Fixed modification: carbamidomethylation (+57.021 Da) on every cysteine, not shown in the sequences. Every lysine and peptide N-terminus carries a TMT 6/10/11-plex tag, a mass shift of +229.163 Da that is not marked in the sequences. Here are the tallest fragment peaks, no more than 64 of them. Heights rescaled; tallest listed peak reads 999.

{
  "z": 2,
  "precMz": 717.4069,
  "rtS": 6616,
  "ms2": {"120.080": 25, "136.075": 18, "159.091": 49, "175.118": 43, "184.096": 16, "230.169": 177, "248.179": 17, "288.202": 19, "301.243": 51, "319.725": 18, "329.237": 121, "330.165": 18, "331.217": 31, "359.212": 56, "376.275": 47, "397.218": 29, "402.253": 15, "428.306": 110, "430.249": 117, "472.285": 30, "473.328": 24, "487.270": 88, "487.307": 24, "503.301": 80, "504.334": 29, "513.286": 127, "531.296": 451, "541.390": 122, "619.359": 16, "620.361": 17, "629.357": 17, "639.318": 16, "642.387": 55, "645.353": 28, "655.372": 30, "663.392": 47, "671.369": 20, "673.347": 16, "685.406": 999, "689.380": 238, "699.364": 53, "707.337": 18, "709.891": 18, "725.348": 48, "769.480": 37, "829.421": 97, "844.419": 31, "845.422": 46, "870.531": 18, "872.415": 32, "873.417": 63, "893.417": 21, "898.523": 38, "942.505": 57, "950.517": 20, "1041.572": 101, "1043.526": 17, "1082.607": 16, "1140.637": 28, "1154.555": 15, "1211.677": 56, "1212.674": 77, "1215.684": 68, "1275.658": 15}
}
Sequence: VVLPMEM[+15.9949]TIR (0.90)
Formula: C60[13C]4H113N14[15N]O17S2
Explained intensity: 46%
Assigned peaks:
685.406  precursor-CH4SO^2
230.169  tag ion
541.390  b3
329.237  b1
428.306  b2
1041.572  y9-CH4SO
829.421  y7-CH4SO
942.505  y8-CH4SO
301.243  a1
175.118  y1
898.523  b6
769.480  b5
472.285  y4-CH4SO
893.417  y7
288.202  y2
870.531  a6
1082.607  b8-CH4SO

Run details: The material is from Felis catus. Sample details: material: kidney cortex. Digestion: trypsin. Mass spectrometer used: Orbitrap Fusion Lumos.